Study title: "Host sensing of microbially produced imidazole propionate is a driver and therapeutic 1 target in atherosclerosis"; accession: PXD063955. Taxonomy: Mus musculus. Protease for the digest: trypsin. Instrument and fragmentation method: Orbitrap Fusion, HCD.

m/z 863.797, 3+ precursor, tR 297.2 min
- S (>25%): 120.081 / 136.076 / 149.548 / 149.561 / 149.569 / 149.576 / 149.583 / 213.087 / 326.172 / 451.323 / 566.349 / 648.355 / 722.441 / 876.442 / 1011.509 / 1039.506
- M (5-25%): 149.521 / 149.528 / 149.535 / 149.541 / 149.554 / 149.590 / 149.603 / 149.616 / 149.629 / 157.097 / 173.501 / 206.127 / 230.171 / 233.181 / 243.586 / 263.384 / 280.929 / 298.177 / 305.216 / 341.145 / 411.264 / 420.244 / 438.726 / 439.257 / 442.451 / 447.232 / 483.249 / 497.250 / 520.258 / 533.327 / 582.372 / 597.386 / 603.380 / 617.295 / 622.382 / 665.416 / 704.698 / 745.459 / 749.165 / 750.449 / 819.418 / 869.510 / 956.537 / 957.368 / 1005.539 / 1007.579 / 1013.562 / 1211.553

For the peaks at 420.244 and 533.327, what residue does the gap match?
gap=113.083; residue=leucine or isoleucine (L/I); residue mass=113.084

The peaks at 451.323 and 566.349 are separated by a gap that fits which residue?
The gap is 115.026, which matches aspartate (D), residue mass 115.027.

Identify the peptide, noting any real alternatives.
1) [TMTpro]-DLDGNGYPDLIVGSFGVDK[TMTpro]	0.99

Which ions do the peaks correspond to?
1039.506  b7
136.076  imm. Y
876.442  b6
451.323  y1
722.441  y4
566.349  y2
326.172  int. PDL
1011.509  a7
120.081  imm. F
648.355  b3
819.418  b5
1013.562  y7
665.416  y3
305.216  whole tag
956.537  y6
869.510  y5
439.257  int. PDLI
533.327  b2
420.244  b1

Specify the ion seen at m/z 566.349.
The signal at m/z 566.349 corresponds to y2, namely the last 2 residues (DK), charge 1+.